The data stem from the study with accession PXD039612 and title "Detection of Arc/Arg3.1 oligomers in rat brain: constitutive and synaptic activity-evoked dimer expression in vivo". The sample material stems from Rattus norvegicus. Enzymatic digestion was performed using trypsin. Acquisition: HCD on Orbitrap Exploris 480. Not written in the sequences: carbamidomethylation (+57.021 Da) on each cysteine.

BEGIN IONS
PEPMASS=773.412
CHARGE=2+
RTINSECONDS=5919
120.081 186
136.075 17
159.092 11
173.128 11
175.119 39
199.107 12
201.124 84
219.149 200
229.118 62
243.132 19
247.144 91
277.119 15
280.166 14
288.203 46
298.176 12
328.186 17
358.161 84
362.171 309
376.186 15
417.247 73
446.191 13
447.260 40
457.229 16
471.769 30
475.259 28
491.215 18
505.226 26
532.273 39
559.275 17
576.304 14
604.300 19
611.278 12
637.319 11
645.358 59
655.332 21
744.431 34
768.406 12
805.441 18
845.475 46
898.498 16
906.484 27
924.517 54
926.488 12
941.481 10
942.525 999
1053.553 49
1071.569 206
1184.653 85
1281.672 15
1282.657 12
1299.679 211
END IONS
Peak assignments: 175.12 -> y1 +R | 288.20 -> y2 +I | 417.25 -> y3 +E | 532.27 -> y4 +D | 645.36 -> y5 +I | 744.43 -> y6 +V | 845.48 -> y7 +T | 942.53 -> y8 +P | 471.77 -> y8++ | 1071.57 -> y9 +E | 1184.65 -> y10 +L | 1299.68 -> y11 +D | 247.14 -> b2 +FV | 362.17 -> b3 +D | 475.26 -> b4 +L | 604.30 -> b5 +E | 924.52 -> y8-H2O | 1053.55 -> y9-H2O | 1281.67 -> y11-H2O | 1282.66 -> y11-NH3 | 219.15 -> a2 | 447.26 -> a4 | 576.30 -> a5 | 173.13 -> int(TV-CO) | 199.11 -> int(PT) | 201.12 -> int(TV) | 229.12 -> int(DL) | 243.13 -> int(LE) | 280.17 -> int(PTV-H2O) | 298.18 -> int(PTV) | 328.19 -> int(VDL) | 358.16 -> int(DLE) | 457.23 -> int(VDLE) | 655.33 -> int(PTVIDE) | 120.08 -> immonium F
Best candidate: FVDLEPTVIDEIR - 0.99
Mods: none
Chemical formula: C70H112N16O23
Theoretical neutral mass: 1544.8086 Da
Share of listed intensity explained: 93%
Cleavages seen: 11 of 12
From protein: Tubulin alpha-4A chain (Tuba4a, Q5XIF6)
Protein positions: 67-79
Species: Rattus norvegicus